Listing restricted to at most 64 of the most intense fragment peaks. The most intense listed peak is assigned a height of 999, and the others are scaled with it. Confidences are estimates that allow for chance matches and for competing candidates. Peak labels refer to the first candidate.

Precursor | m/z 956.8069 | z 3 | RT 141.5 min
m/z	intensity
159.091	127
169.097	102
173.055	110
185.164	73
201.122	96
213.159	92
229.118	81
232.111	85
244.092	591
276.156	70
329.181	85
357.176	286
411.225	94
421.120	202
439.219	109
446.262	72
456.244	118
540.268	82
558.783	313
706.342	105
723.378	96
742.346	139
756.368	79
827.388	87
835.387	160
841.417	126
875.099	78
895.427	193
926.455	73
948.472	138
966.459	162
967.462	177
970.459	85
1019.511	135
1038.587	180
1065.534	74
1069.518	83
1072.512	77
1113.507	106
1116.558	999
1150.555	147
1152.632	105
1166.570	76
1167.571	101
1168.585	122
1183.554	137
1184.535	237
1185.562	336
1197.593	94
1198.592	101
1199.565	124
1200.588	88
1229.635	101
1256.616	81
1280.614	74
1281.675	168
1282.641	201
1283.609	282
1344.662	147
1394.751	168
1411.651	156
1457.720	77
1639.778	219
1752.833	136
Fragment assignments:
| m/z | ion |
|---|---|
| 276.156 | y2 |
| 446.262 | y4 |
| 706.342 | y6 |
| 835.387 | y7 |
| 948.472 | y8 |
| 1019.511 | y9 |
| 1116.558 | y10 |
| 558.783 | y10++ |
| 1229.635 | y11 |
| 1344.662 | y12 |
| 1256.616 | y23++ |
| 173.055 | b2 |
| 244.092 | b3 |
| 357.176 | b4 |
| 456.244 | b5 |
| 1069.518 | b11 |
| 1183.554 | b12 |
| 1282.641 | b13 |
| 1411.651 | b14 |
| 1639.778 | b16 |
| 1752.833 | b17 |
| 1198.592 | y22-NH3++ |
| 329.181 | a4 |
| 169.097 | internal-PA |
| 185.164 | internal-IV-CO |
| 201.122 | internal-VE-CO |
| 213.159 | internal-IV |
| 229.118 | internal-VE |
| 411.225 | internal-PALE |
| 540.268 | internal-PALEE |
Proposed sequence: DGAIVANSGHFNVEIDIPALEEMAVEK (confidence 0.99)
Molecular formula: C125H198N32O43S | Bonds covered: 17 of 26 | Source protein: Adenosylhomocysteinase (ahcY, O67240) | Location: 286-312 | Taxon: Aquifex aeolicus | Stretches of unproven order: D1-G2, A6-F11, E22-M23, A24-V25, E26-K27
Apparently also in the isolation window: MEC(cam)VLENPYILIYEK [z=2] - b3 421.120, y3 439.219, y8 1038.587, y9 1152.632, y10 1281.675, y11 1394.751

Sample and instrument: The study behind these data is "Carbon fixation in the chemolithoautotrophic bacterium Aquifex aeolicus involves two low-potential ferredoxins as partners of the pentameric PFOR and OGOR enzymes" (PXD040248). The sample comes from Aquifex aeolicus. The sample: strain: VF5; material: cells; medium: SME mineral medium with thiosulfate under H2/CO2; time: late exponential phase; extract: total protein extract (5% SDS), S-Trap digestion. enzyme=trypsin. MS instrument: Q Exactive | fragmentation: HCD.